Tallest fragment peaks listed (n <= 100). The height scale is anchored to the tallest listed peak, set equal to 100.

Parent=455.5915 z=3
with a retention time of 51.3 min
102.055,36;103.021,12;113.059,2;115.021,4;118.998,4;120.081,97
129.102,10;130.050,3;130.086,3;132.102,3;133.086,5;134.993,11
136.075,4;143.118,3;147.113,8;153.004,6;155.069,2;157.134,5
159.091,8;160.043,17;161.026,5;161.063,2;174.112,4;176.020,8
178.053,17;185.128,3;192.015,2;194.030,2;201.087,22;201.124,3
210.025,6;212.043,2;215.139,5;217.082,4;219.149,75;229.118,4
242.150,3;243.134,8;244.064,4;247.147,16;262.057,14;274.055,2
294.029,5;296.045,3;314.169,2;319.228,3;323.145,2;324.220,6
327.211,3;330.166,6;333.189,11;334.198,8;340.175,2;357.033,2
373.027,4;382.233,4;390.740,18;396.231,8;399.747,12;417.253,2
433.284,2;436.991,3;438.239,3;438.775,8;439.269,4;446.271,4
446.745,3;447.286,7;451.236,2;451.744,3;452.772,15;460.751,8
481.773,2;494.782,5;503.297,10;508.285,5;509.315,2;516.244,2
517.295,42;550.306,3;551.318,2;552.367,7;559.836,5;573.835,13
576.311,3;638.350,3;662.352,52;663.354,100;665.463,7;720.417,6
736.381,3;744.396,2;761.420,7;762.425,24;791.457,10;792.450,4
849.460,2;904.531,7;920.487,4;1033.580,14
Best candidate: AGGHKVGLALELEA
Probability: 0.99
Other possibilities: n/a
PTMs: none | Elemental formula: C60H101N17O19 | Calculated mass: 1363.7460 Da | Mass error: +4.9 ppm | Share of listed intensity explained: 20% | Backbone bonds with an ion: 9 of 13 | Organism: Homo sapiens | Specificity: one end was not made by the enzyme
Annotated peaks: 102.06 imm(E), 201.09 y2-H2O, 314.17 y3-H2O, 323.15 b4, 396.23 b9++, 451.24 b5, 452.77 b10++, 508.29 b11-H2O++, 517.30 b11++, 550.31 b6, 573.84 b12++, 638.35 b13++, 720.42 b8, 791.46 b9, 904.53 b10, 1033.58 b11

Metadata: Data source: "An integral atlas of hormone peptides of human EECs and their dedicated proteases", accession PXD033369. In terms of species, the sample is from Homo sapiens. Recorded for this sample: genotype: CPE knockout. The peptides come from proteins digested with trypsin. Run on Orbitrap Exploris 480.